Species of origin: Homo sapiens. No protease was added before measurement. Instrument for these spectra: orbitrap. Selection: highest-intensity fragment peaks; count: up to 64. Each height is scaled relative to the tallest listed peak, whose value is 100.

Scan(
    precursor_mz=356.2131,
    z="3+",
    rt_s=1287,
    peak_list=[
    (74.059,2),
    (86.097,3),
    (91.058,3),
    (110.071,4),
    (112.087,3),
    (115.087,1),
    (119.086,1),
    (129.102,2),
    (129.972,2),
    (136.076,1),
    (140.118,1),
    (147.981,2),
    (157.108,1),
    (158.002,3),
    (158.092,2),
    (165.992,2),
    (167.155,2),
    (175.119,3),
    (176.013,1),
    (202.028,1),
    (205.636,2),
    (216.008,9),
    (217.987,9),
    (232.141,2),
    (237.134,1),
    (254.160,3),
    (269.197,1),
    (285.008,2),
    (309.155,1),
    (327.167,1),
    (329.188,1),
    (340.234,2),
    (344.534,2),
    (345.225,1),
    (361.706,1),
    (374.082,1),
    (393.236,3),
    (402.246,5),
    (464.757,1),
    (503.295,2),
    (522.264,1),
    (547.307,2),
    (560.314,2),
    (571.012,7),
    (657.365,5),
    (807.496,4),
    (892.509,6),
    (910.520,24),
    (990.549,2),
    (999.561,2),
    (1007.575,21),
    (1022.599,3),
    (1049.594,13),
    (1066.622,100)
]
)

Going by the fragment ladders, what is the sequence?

The precursor's neutral mass is 1065.617 Da, given m/z 356.2131 and charge 3+.

Here is the y series, read from the C-terminus and starting from water plus a proton (19.018):
y1 175.119: +156.101 = R
y2 232.141: +57.022 = G
y3 345.225: +113.084 = L/I
y4 402.246: +57.021 = G
y5 503.295: +101.049 = T
y6 560.314: +57.019 = G
y7 657.365: +97.051 = P
y9 910.520: +253.155 = possibly P + R
From the last y ion up to MH+: 156.10 = R

b series, N-terminal residue first, counted from a proton (1.007):
b2 254.160: +253.153 = possibly P + R
b 892.509: +638.349 = a gap, not read here
Whole peptide (MH+, less water) minus the last b ion: 156.11 = R

b 254.160 plus y 910.520 differs from the neutral mass plus two protons by 97.05 = P
b 254.160 plus y 657.365 differs from the neutral mass plus two protons by 156.11 = R

Spectrum assigned to RPRPGTGLGR (calc. 1065.616 Da). The steps do not tell L from I, so the letters chosen there are not shown by the ladders.

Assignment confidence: confident
Annotated peaks: 175.119 [y1], 232.141 [y2], 345.225 [y3], 402.246 [y4], 503.295 [y5], 560.314 [y6], 657.365 [y7], 329.188 [y7^2], 910.520 [y9], 254.160 [b2], 205.636 [b3^2], 361.706 [b7^2], 892.509 [b9], 157.108 [y1-18], 158.092 [y1-17], 237.134 [b2-17], 393.236 [b3-17], 547.307 [b5-17], 1066.622 [precursor], 74.059 [T immonium], 86.097 [L/I immonium], 112.087 [R-17 immonium]